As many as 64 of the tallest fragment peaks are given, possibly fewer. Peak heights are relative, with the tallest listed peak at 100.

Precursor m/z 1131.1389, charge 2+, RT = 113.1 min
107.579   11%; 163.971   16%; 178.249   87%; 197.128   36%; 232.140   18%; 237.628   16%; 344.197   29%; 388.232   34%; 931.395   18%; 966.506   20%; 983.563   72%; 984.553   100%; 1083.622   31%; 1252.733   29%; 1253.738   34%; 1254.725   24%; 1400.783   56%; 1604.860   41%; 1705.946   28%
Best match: IVPVFTGFFGLVPTGLLN(deam)GVGR
Probability correct: 85%
Other possibilities: -
Mods: deamidation on N18; Formula: C109H169N25O27; Theoretical neutral mass: 2260.2620 Da; Error: +0.6 ppm; Backbone bonds with an ion: 8 of 21; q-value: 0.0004; Precursor neutral mass: 2260.263 Da
Annotation: 197.128 = int VP, 232.140 = y2, 344.197 = int PVF, 388.232 = y4, 984.553 = y10, 1083.622 = y11, 1253.738 = y13, 1400.783 = y14, 1604.860 = y16, 1705.946 = y17

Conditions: The sample: organism: Saccharomyces cerevisiae. Enzyme: trypsin. Fragmented using HCD.